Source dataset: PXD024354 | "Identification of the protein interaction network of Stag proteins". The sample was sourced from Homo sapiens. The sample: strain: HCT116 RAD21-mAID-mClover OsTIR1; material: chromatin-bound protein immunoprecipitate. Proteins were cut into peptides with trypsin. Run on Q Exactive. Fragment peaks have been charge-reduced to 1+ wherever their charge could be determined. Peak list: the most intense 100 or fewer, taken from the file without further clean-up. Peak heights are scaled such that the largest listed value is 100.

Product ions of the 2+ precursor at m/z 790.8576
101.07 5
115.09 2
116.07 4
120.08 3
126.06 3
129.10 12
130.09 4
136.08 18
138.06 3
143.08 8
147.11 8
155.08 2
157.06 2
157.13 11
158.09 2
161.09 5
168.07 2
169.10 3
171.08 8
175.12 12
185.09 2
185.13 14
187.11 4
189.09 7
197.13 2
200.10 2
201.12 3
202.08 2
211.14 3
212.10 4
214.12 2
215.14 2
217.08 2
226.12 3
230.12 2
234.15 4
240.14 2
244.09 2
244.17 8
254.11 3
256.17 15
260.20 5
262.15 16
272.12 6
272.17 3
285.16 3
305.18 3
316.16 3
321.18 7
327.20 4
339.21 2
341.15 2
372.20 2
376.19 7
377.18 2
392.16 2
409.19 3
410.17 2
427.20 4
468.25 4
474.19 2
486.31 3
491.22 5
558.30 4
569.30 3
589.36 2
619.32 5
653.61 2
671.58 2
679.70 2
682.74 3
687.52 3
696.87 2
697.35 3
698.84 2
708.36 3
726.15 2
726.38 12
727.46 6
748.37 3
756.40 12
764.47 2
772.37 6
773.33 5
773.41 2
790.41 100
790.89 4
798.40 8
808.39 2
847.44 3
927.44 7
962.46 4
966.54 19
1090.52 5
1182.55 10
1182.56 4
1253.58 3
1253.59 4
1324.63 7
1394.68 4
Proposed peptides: {"STTSNYETQTFSSK": "confident, 99%"}
PTMs: none | Molecular formula: C66H101N17O28 | Calculated mass: 1579.7002 Da | Precursor error: +0.3 ppm | Explained intensity: 22% | Backbone bonds with an ion: 10 of 13 | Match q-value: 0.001 | From protein: Pre-mRNA-processing-splicing factor 8 (PRPF8, Q6P2Q9) | Residues: 2057-2070 | Species: Homo sapiens | Precursor neutral mass: 1579.701 Da | Order not fixed by the main ion series: S1-T2, T3-N5
Fragment assignments:
| m/z | ion |
|---|---|
| 147.11 | y1+ |
| 234.15 | y2+ |
| 321.18 | y3+ |
| 468.25 | y4+ |
| 569.30 | y5+ |
| 697.35 | y6+ |
| 798.40 | y7+ |
| 927.44 | y8+ |
| 1090.52 | y9+ |
| 189.09 | b2+ |
| 491.22 | b5+ |
| 129.10 | y1-H2O+ |
| 130.09 | y1-NH3+ |
| 171.08 | b2-H2O+ |
| 272.12 | b3-H2O+ |
| 474.19 | b5-NH3+ |
| 161.09 | a2+ |
| 377.18 | QTF internal |
| 101.07 | imm Q |
| 120.08 | imm F |
| 136.08 | imm Y |